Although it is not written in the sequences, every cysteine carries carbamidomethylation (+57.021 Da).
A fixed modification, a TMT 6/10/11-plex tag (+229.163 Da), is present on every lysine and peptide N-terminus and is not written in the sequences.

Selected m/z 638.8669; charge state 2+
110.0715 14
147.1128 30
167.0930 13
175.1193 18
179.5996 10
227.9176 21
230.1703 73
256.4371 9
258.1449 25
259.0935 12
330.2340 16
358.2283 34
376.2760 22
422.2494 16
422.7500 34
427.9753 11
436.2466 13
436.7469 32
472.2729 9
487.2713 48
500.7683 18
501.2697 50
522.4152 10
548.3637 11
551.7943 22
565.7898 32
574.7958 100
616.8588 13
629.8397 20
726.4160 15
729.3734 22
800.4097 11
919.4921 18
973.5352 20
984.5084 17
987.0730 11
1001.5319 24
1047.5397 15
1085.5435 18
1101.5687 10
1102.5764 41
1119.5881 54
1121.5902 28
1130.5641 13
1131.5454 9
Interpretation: QNQEATK
Assignment confidence: 0.90
Mods: only the fixed ones | Chemical formula: C48[13C]8H95N13[15N]2O18 | Theoretical neutral mass: 1275.7189 Da | Mass error: +0.3 ppm | Matched intensity: 19% | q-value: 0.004 | Protein match: Thyroid receptor-interacting protein 11 (TRIP11, Q15643) | Position in protein: 503-509 | Organism: Homo sapiens | Precursor neutral mass: 1275.719 Da | Residues the ladder does not order: Q3-E4
Fragment matches: 230.1703 [intact tag], 330.2340 [a1], 358.2283 [b1], 376.2760 [y1], 472.2729 [b2], 548.3637 [y3], 729.3734 [b4], 800.4097 [b5]

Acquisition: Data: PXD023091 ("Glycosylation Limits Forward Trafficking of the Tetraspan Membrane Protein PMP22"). In terms of species, the sample is from Homo sapiens. The sample: strain: HEK293; material: cell lysate; treatment: anti-myc co-immunoprecipitation (PMP22 bait); extract: anti-myc immunoprecipitate; method: TMT 6-plex, MudPIT LC-MS/MS. Digestion was done with trypsin. Fragmentation technique: HCD.